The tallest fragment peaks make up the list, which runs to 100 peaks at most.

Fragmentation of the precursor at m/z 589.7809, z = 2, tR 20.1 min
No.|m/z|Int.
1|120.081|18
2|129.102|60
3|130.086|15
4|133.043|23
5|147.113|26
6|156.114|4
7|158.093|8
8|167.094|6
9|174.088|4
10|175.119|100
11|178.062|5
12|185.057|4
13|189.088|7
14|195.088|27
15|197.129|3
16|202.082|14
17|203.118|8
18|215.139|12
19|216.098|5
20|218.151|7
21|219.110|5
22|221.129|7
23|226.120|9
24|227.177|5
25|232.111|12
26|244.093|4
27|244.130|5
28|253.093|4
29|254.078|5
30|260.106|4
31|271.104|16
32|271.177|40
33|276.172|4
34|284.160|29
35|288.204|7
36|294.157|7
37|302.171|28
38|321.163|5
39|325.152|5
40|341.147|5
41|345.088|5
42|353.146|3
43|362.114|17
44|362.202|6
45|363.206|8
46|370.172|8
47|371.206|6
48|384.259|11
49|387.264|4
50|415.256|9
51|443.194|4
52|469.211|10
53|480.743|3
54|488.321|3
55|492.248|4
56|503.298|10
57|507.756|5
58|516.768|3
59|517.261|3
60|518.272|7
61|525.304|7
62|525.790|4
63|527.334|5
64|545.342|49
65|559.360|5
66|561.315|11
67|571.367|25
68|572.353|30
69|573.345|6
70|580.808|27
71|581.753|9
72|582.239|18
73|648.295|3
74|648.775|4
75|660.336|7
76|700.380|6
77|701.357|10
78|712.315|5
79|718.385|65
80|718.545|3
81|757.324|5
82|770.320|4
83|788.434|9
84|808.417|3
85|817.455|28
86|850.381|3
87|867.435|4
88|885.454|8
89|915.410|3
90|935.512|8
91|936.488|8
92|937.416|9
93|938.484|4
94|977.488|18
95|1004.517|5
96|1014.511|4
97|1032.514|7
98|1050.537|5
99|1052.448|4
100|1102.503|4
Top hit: SNC(+57.02)VQSGSALR
Probability correct: 99%
PTMs: carbamidomethylation on C3 | Theoretical neutral mass: 1177.5510 Da | Intensity explained: 32% | Backbone bonds with an ion: 6 of 10 | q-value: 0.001 | Protein match: SRCR domain-containing protein (A0A8C4DVX8) | Protein positions: 231-241 | Organism: Dicentrarchus labrax | Residues whose order the peaks leave open: S1-N2, Q5-S6, G7-A9
Peak labels:
* 133.043 = immonium C(cam)
* 158.093 = y1-NH3
* 174.088 = a2
* 175.119 = y1
* 185.057 = b2-NH3
* 202.082 = b2
* 216.098 = GSA internal
* 271.177 = y2-NH3
* 288.204 = y2
* 345.088 = b3-NH3
* 362.114 = b3
* 503.298 = y5
* 700.380 = y7-H2O
* 701.357 = y7-NH3
* 718.385 = y7
* 817.455 = y8
* 977.488 = y9

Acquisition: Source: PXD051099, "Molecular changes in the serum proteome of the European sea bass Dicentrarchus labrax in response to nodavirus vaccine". The material is from Dicentrarchus labrax. Sample details: material: blood serum. The proteins were cleaved with trypsin. The instrument used was Orbitrap Exploris 480.